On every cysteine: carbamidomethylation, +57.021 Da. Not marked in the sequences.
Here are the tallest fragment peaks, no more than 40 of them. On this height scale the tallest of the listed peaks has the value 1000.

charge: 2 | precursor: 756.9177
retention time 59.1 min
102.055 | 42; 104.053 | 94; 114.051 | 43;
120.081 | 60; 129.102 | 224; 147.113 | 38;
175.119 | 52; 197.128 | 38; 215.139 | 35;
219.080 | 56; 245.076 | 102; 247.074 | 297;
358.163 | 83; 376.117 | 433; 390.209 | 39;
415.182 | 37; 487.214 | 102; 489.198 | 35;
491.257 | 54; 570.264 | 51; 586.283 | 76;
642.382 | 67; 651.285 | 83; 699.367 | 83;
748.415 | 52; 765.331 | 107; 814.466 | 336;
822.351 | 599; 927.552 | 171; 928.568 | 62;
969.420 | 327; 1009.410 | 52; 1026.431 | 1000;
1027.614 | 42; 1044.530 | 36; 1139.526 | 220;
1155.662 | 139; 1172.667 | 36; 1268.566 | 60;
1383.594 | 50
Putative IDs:
#1 NDKEVLPLQESLK [almost certain, 99%]
PTMs: none
Mass error: +0.9 ppm
Intensity explained: 23%
Cleavages seen: 6 of 12
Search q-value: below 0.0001
Neutral mass: 1511.821 Da
Peak assignments: imm. E at 102.06, y1-18 at 129.10, y1 at 147.11, b4 at 487.21, b5 at 586.28, y11^2 at 642.38, b6 at 699.37, y7 at 814.47, y8 at 927.55, y10 at 1155.66
Probable co-eluting peptide: MDELGFGNCTNTR/2 at m/z 757.82, with y1 at 175.12, b2 at 247.07, b3 at 376.12, y3 at 390.21, b4 at 489.20, y4 at 491.26, y5 at 651.29, y6 at 765.33, y7 at 822.35, y8 at 969.42, y10 at 1139.53, y11 at 1268.57, y12 at 1383.59

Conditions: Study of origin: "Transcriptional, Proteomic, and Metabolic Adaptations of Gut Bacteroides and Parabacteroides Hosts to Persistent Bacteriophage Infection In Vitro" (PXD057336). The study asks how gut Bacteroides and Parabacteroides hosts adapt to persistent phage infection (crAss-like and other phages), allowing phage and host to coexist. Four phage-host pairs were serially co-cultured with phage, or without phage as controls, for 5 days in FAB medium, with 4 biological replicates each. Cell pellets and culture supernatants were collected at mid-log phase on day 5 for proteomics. Protease for the digest: trypsin. Fragmentation by HCD; spectra measured on Orbitrap Exploris 480.